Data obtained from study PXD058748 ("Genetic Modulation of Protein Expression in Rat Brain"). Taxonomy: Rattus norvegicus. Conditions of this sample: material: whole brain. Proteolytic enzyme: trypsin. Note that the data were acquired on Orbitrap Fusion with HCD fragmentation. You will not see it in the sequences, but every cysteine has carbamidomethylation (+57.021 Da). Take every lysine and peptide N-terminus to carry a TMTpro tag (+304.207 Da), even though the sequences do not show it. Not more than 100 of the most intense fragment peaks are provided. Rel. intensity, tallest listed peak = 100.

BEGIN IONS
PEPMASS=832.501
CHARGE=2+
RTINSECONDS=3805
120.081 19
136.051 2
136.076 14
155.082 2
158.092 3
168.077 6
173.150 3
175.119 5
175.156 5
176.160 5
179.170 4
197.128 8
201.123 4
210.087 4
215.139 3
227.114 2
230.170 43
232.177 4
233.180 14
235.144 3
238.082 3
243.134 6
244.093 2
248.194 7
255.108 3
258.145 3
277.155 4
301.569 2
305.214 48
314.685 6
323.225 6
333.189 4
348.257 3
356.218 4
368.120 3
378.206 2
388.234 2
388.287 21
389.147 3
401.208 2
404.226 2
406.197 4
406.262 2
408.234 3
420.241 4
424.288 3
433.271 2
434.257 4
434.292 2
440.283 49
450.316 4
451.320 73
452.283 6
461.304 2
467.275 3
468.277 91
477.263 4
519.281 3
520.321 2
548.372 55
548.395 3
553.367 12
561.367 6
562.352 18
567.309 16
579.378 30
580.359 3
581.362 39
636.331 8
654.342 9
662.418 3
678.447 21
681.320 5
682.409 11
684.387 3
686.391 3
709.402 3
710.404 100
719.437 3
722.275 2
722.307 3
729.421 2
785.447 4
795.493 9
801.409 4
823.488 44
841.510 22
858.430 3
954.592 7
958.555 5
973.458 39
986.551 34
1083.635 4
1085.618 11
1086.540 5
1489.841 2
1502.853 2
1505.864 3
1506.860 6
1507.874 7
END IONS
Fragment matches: y1 +K at 451.320 | y2 +Q at 579.378 | y3 +V at 678.447 | y4 +Y at 841.510 | y5 +I at 954.592 | y6 +E at 1083.635 | b1 +Y at 468.277 | b2 +I at 581.362 | b3 +E at 710.404 | b4 +I at 823.488 | b5 +Y at 986.551 | b6 +V at 1085.618 | y1-NH3 at 434.292 | y2-H2O at 561.367 | y2-NH3 at 562.352 | a1 at 440.283 | a2 at 553.367 | a3 at 682.409 | a4 at 795.493 | a5 at 958.555 | int IE-CO at 215.139 | int IE at 243.134 | int IY at 277.155 | int IEI at 356.218 | int EIY at 406.197 | int IEIY at 519.281 | immonium Y at 136.076 | tag ion at 305.214
Suggested sequence: YIEIYVQK
Confidence in the match: 0.99
Modified residues: only the fixed ones | Theoretical neutral mass: 1662.9842 Da | Matched intensity: 60% | Backbone bonds with an ion: 7 of 7 | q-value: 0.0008 | Protein match: Clathrin heavy chain 1 (Cltc, P11442) | Position in protein: 799-806 | Protein's organism: Rattus norvegicus | Observed mass: 1662.987 Da | Stretches of unproven order: none